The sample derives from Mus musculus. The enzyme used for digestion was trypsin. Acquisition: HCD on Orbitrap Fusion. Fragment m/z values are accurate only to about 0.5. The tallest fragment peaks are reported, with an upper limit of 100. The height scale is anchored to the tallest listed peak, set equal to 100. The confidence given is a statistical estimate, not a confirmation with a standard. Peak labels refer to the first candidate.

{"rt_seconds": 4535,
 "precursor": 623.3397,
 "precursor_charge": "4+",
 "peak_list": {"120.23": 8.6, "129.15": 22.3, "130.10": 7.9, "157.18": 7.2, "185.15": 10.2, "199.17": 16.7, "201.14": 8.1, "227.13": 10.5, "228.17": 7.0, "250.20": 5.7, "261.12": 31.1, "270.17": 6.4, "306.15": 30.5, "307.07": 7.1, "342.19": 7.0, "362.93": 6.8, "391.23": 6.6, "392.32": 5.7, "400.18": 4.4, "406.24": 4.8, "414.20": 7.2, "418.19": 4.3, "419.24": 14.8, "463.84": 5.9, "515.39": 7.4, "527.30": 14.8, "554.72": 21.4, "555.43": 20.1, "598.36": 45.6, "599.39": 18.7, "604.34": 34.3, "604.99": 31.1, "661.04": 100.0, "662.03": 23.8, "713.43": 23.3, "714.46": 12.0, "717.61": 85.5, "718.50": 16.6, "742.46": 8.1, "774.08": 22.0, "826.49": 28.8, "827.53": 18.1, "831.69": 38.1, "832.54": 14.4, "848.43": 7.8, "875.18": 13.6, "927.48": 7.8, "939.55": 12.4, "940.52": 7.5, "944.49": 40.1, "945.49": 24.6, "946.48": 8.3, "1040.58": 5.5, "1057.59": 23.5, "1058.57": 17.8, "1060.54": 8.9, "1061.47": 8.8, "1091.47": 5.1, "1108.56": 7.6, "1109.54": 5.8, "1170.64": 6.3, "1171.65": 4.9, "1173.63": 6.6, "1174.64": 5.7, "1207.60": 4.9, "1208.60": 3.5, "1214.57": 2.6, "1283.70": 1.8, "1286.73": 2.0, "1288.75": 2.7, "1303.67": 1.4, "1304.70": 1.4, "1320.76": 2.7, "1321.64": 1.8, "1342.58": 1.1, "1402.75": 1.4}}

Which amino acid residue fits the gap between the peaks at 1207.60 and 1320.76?
Observed 113.16, residue mass 113.08, matched to leucine or isoleucine (L/I).

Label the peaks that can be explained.
| m/z | ion |
|---|---|
| 129.15 | y1-H2O |
| 261.12 | y2 |
| 414.20 | b3 |
| 527.30 | b4 |
| 554.72 | y9(2+) or y14(3+) |
| 604.34 | y10(2+) |
| 661.04 | y11(2+) |
| 717.61 | y12(2+) |
| 742.46 | b6 |
| 774.08 | y13(2+) |
| 831.69 | y14(2+) |
| 875.18 | y15(2+) |
| 927.48 | b8-NH3 |
| 944.49 | b8 |
| 945.49 | b8 iso1 |
| 1040.58 | b9-NH3 |
| 1057.59 | b9 |
| 1058.57 | b9 iso1 |
| 1091.47 | y9-NH3 |
| 1108.56 | y9 |
| 1109.54 | y9 iso1 |
| 1170.64 | b10 |
| 1171.65 | b10 iso1 |
| 1207.60 | y10 |
| 1208.60 | y10 iso1 |
| 1283.70 | b11 |
| 1320.76 | y11 |
| 1321.64 | y11 iso1 |

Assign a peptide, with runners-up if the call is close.
KVWINTSDIILVGLRDYQDNK [0.99]

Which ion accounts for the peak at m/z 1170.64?
m/z 1170.64 is due to b10, that is, the first 10 residues (KVWINTSDII), charge 1+.

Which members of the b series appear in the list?
b3, b4, b6, b8, b9, b10 and b11.